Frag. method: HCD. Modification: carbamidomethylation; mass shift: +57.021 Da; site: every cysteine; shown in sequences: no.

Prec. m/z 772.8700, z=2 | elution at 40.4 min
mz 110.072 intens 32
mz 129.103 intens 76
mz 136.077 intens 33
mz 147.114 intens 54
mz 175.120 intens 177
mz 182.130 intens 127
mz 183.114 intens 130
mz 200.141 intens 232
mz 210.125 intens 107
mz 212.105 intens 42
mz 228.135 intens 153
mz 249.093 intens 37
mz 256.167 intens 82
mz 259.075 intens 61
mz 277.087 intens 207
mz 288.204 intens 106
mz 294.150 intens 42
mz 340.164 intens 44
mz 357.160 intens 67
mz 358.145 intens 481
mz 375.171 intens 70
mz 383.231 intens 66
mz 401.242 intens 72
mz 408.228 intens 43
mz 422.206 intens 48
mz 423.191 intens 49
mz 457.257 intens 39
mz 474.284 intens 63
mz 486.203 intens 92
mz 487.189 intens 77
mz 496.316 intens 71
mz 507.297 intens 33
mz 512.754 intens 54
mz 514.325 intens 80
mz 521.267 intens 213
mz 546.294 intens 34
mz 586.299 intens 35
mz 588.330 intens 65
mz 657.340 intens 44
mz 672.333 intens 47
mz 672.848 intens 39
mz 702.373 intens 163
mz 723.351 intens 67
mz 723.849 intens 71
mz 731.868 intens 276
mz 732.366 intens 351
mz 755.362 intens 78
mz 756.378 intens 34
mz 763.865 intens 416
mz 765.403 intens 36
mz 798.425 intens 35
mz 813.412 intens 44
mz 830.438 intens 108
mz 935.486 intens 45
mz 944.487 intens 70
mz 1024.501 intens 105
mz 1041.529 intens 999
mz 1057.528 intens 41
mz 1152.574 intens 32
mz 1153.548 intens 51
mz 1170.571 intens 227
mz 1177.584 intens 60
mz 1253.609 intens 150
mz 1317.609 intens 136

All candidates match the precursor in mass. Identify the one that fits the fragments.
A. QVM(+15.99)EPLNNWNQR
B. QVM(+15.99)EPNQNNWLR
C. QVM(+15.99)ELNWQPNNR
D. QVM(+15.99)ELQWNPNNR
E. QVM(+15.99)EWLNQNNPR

B
Totals of matched b and y ions: 8 for A, 12 for B, 7 for C, 7 for D and 7 for E.

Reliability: 99%
Fragment ions: y8 (1041.529) | b3-NH3 (358.145) | prec-H2O++ (763.865) | a2 (200.141) | y9 (1170.571) | y8++ (521.267) | internal-M(+15.99)E (277.087) | y1 (175.120) | y5 (702.373) | b2 (228.135) | y10-CH4SO (1253.609) | y10 (1317.609) | y6 (830.438) | b2-H2O (210.125) | y2 (288.204) | y8-NH3 (1024.501) | b4-H2O (486.203) | b4-NH3 (487.189) | b3 (375.171) | b3-H2O (357.160) | y4 (588.330) | y3 (474.284) | internal-M(+15.99)E-H2O (259.075) | y8-NH3++ (512.754) | y9-NH3 (1153.548) | internal-PNQ (340.164) | y6-NH3 (813.412) | internal-PN (212.105) | y3-NH3 (457.257) | internal-M(+15.99)E-CO (249.093)